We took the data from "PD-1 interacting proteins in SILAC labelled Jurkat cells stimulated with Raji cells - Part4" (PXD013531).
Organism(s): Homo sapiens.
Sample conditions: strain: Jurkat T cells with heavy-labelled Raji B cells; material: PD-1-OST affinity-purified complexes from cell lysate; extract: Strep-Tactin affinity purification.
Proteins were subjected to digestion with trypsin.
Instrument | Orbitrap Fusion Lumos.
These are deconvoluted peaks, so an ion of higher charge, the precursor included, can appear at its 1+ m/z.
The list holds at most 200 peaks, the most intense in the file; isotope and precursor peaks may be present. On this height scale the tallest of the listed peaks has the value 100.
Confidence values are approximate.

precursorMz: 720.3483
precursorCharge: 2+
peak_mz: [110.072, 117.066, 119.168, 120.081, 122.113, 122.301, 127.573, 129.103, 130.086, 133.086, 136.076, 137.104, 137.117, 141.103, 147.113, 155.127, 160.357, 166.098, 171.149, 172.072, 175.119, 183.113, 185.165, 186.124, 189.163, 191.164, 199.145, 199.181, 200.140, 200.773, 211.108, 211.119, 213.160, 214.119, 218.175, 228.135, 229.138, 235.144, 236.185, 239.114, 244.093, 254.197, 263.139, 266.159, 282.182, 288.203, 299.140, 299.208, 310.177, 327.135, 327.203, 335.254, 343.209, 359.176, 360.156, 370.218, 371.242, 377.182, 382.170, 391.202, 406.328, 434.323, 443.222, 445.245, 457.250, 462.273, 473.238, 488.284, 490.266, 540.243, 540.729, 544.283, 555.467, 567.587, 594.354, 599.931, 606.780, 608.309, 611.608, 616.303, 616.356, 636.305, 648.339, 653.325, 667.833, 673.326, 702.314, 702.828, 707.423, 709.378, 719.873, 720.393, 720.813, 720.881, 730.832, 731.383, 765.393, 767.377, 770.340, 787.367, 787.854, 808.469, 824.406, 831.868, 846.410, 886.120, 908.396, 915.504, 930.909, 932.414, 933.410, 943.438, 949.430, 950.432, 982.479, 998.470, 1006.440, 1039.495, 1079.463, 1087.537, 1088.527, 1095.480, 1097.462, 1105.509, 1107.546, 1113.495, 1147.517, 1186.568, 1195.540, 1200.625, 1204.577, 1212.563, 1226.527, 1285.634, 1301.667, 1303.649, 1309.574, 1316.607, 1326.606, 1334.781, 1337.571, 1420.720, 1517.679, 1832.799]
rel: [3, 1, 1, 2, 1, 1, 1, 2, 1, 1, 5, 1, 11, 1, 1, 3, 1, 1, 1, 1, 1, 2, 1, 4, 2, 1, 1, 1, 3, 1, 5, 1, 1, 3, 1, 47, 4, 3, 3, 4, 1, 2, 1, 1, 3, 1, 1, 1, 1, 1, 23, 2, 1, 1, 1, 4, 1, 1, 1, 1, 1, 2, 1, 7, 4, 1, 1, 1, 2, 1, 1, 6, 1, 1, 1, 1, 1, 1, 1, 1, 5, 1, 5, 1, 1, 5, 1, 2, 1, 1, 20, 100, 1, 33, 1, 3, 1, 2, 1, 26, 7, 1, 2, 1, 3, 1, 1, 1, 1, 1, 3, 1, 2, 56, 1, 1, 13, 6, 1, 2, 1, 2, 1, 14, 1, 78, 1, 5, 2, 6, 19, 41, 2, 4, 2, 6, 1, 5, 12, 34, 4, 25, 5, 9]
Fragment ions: y1 at 155.127, y3 at 370.218, y4 at 457.250, y5 at 544.283, y6 at 673.326, y7 at 787.367, y8 at 950.432, y9 at 1113.495, y10 at 1212.563, y10++ at 606.780, y11 at 1326.606, b2 at 228.135, b3 at 327.203, b4 at 490.266, b5 at 653.325, b6 at 767.377, y1-H2O at 137.117, y2-NH3 at 266.159, y7-NH3 at 770.340, y8-H2O at 932.414, y8-NH3 at 933.410, y9-H2O at 1095.480, y10-NH3 at 1195.540, y11-NH3 at 1309.574, b2-NH3 at 211.108, b3-NH3 at 310.177, b4-NH3 at 473.238, b5-NH3 at 636.305, a2 at 200.140, a3 at 299.208, a4 at 462.273, internal-NV-CO at 186.124, internal-NV at 214.119, internal-VY-CO at 235.144, internal-NE at 244.093, internal-VY at 263.139, internal-YY-CO at 299.140, internal-YY at 327.135, internal-NVY at 377.182, internal-NVYY at 540.243, Imm-Y at 136.076, b2 isotope at 229.138
Likeliest peptide: INVYYNESSSQK[Label:13C(6)15N(2)]
Conf.: confident, 99%
Formula: C56[13C]6H94N14[15N]2O23
Calculated monoisotopic mass: 1438.6820 Da
Precursor error: +0.1 ppm
Explained intensity: 46%
Cleavages seen: 10 of 11
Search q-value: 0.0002
Residues the ladder does not order: S10-Q11